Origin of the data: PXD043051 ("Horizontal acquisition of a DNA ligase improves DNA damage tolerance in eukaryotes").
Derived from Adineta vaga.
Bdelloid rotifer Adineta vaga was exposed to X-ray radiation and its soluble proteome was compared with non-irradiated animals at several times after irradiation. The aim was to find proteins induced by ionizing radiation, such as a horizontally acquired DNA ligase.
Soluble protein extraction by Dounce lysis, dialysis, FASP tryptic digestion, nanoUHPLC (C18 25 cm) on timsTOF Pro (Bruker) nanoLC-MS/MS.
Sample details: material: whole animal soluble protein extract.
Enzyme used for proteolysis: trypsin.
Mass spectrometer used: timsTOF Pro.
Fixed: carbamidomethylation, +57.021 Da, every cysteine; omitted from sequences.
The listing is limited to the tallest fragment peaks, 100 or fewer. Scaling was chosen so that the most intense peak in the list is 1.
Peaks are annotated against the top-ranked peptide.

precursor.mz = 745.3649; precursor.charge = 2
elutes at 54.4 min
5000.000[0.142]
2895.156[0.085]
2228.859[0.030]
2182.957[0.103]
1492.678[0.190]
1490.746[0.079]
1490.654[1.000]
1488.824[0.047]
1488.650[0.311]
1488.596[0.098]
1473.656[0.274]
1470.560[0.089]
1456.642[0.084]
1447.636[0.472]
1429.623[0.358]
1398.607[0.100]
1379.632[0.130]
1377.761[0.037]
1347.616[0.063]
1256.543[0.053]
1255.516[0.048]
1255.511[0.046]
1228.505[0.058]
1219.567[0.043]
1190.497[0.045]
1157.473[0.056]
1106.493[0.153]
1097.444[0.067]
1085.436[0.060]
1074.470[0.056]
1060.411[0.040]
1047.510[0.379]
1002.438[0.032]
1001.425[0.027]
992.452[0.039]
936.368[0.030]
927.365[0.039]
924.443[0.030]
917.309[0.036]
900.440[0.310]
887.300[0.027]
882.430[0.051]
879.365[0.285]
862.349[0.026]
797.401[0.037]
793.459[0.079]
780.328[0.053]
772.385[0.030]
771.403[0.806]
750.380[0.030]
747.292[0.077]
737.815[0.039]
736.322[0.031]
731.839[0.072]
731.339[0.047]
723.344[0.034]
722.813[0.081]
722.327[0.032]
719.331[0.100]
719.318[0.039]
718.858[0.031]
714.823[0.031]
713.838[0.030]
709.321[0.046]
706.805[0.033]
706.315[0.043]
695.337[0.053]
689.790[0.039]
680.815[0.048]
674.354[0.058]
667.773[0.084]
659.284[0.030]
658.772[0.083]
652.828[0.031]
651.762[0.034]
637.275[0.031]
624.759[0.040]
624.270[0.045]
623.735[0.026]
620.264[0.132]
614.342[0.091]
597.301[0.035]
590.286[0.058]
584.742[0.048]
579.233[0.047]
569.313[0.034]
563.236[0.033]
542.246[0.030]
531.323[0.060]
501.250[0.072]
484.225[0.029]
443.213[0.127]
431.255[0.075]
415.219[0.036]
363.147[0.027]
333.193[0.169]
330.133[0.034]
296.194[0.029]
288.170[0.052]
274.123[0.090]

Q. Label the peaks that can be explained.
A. y5 674.35, y6 +P 771.40, y7 +E 900.44, y8 +F 1047.51, b3 +AEE 330.13, b4 +L 443.21, b5 +F 590.29, b6 +E 719.33, b9 +PEE 1074.47, y7-H2O 882.43, a4 415.22

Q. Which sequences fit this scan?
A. AEELFEPEELQR (very strong)

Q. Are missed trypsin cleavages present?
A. Missed cleavages: none.

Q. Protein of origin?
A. S1 motif domain-containing protein (QVE165_LOCUS28720, A0A815ACD5, Adineta steineri), residues 268 to 279; number of other genes with the same peptide: 6.

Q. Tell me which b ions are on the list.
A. b3, b4, b5, b6 and b9.